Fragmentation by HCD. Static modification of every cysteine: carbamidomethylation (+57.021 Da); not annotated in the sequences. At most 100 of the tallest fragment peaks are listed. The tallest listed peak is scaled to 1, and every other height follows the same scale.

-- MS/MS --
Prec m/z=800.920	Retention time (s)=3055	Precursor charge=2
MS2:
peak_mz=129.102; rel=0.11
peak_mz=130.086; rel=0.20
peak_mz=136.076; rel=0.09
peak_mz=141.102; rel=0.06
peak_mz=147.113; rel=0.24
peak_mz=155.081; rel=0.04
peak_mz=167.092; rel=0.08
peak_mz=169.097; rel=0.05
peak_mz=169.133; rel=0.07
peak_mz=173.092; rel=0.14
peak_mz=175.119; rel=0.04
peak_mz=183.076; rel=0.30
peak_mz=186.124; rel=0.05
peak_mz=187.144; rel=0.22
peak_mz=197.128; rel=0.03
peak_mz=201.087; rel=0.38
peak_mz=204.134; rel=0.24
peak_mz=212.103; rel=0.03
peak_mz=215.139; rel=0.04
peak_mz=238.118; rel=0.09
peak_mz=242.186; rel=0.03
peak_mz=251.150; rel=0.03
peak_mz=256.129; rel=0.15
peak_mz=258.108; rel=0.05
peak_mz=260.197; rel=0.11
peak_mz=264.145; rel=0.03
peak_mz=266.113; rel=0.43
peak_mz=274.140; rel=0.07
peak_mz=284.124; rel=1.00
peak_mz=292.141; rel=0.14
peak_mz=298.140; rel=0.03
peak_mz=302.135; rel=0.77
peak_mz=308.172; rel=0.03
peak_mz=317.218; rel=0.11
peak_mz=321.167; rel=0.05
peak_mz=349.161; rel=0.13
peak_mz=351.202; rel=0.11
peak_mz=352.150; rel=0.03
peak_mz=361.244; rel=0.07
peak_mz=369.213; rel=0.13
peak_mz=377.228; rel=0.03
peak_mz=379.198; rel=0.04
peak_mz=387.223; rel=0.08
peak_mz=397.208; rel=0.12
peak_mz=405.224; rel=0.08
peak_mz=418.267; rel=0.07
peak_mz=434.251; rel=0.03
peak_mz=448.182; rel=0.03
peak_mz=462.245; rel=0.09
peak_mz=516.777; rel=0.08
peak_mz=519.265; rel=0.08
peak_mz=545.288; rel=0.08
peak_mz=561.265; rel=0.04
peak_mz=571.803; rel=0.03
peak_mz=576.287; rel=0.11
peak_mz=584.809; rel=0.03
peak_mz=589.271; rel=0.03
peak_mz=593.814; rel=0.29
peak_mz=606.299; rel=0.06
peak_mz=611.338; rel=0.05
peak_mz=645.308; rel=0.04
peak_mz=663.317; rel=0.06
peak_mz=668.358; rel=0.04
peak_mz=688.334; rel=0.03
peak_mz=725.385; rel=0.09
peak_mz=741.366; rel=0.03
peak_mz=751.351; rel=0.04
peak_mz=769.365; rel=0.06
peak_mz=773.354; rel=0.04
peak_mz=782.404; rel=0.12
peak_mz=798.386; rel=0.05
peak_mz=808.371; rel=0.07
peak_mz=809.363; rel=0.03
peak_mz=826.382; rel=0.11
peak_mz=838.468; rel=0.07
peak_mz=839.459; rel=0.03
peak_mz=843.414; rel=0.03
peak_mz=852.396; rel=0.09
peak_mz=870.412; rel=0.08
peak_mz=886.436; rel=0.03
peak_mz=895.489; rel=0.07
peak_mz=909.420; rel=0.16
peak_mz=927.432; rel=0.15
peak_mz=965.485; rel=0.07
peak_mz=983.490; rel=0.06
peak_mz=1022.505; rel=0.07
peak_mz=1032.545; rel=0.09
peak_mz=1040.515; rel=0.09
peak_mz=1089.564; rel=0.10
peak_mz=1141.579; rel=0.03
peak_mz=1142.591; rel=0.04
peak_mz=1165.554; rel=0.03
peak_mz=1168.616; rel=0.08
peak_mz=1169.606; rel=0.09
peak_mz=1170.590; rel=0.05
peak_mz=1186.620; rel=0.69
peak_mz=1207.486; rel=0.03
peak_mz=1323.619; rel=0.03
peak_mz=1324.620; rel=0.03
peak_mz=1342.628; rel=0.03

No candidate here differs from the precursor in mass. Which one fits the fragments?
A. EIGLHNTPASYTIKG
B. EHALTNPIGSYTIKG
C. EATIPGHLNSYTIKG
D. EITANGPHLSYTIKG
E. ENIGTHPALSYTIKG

Answer: C

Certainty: 99%
Ion assignments: 284.12 b3-H2O, 302.14 b3, 1186.62 y11, 201.09 b2, 183.08 b2-H2O, 593.81 y11^2+, 204.13 y2, 187.14 int(TI-CO), 292.14 int(PGH), 173.09 a2, 369.21 int(TIPG), 397.21 b4-H2O, 782.40 y7, 317.22 y3, 1089.56 y10, 1032.55 y9, 136.08 Y immonium, 519.27 int(PGHLN), 516.78 y9^2+, 405.22 int(IPGH), 1168.62 y11-H2O, 545.29 y10^2+, 418.27 y4, 274.14 a3, 895.49 y8, 606.30 int(PGHLNS), 186.12 y2-H2O, 668.36 y6, 155.08 int(PG), 215.14 int(TI), 688.33 b7-H2O, 308.17 int(GHL), 251.15 int(HL), 584.81 y11-H2O^2+, 197.13 int(TI-H2O), 242.19 int(IK), 1165.55 b11-H2O, 352.15 int(SYT)